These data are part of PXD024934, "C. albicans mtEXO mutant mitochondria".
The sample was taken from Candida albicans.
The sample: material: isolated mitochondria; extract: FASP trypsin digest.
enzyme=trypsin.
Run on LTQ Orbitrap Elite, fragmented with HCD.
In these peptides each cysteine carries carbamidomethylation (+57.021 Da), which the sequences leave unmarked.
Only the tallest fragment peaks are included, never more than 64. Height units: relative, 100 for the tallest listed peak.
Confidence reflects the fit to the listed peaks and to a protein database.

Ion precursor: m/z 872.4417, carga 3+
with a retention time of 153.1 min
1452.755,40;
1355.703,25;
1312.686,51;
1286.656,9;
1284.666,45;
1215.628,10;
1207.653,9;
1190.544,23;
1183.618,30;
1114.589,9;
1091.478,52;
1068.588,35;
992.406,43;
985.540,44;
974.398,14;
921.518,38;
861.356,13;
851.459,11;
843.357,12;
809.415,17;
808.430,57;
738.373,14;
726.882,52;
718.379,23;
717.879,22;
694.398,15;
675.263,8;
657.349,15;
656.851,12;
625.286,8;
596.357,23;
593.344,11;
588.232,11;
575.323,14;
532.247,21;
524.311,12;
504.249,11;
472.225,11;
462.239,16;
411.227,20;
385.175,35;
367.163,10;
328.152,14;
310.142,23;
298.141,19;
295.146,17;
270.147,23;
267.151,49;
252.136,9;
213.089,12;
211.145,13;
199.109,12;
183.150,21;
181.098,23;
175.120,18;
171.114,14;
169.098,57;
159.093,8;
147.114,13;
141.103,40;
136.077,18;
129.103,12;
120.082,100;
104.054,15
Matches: {"VPDPDYSSMVVLPTEPAEIIWEK": "very high, 99%"}
Modifications: none
Molecular formula: C120H183N25O38S
Precursor error: +6.0 ppm
Cleavages seen: 11 of 22
Precursor neutral mass: 2614.303 Da
Order taken from the database: V1-S8, P16-I19, W21-E22
Peaks accounted for:
- 104.054: immonium M
- 129.103: y_1-H2O
- 136.077: immonium Y
- 147.114: y_1
- 159.093: immonium W
- 298.141: internal EPA
- 310.142: internal PDP
- 328.152: internal PTE
- 411.227: internal PAEI
- 462.239: y_3
- 524.311: internal PAEII
- 575.323: y_4
- 588.232: internal PDPDY
- 625.286: internal PTEPAE
- 656.851: y_11++
- 657.349: y_11++ iso1
- 675.263: internal PDPDYS
- 843.357: b_8-H2O
- 861.356: b_8
- 974.398: b_9-H2O
- 985.540: y_8
- 992.406: b_9
- 1091.478: b_10
- 1114.589: y_9
- 1190.544: b_11
- 1215.628: y_10
- 1312.686: y_11